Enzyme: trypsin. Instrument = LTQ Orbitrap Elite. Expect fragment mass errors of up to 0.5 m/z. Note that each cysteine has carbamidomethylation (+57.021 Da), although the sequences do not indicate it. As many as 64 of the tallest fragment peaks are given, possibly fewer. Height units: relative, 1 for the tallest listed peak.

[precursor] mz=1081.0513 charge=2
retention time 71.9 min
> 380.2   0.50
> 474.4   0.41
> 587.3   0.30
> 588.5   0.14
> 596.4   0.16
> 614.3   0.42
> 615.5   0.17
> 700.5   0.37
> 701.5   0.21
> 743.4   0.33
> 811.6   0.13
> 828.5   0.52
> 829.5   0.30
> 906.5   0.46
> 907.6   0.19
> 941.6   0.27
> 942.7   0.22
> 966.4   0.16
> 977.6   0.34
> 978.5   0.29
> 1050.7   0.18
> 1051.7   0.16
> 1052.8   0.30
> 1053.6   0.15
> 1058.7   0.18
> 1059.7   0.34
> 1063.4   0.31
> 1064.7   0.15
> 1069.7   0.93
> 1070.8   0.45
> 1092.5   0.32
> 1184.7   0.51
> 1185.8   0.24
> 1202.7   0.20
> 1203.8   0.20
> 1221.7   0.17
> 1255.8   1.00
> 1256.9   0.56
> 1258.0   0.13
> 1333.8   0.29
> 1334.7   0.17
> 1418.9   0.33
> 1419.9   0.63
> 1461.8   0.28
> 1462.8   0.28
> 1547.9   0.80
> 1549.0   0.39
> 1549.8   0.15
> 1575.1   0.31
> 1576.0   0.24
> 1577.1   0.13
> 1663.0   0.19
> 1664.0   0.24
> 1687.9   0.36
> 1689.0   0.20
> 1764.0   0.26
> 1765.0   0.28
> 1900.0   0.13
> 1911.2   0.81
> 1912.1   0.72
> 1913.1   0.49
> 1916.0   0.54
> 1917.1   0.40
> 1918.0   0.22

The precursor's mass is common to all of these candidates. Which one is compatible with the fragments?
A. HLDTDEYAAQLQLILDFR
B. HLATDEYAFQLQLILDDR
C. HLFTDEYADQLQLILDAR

(C)
The number of matched b and y ions is 2 for A, 2 for B and 23 for C.

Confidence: 99%
Fragment ions: [(380.2, "b3-H2O"), (474.4, "y4"), (587.3, "y5"), (596.4, "b5-H2O"), (614.3, "b5"), (615.5, "b5 M+1"), (700.5, "y6"), (701.5, "y6 M+1"), (743.4, "b6"), (811.6, "y7-NH3"), (828.5, "y7"), (829.5, "y7 M+1"), (906.5, "b7"), (907.6, "b7 M+1"), (941.6, "y8"), (977.6, "b8"), (1052.8, "y9-NH3"), (1053.6, "y9-NH3 M+1"), (1069.7, "y9"), (1070.8, "y9 M+1"), (1092.5, "b9"), (1184.7, "y10"), (1185.8, "y10 M+1"), (1202.7, "b10-H2O"), (1255.8, "y11"), (1256.9, "y11 M+1"), (1333.8, "b11"), (1334.7, "b11 M+1"), (1418.9, "y12"), (1461.8, "b12"), (1462.8, "b12 M+1"), (1547.9, "y13"), (1549.0, "y13 M+1"), (1663.0, "y14"), (1687.9, "b14"), (1689.0, "b14 M+1"), (1764.0, "y15"), (1765.0, "y15 M+1"), (1911.2, "y16"), (1912.1, "y16 M+1"), (1916.0, "b16"), (1917.1, "b16 M+1")]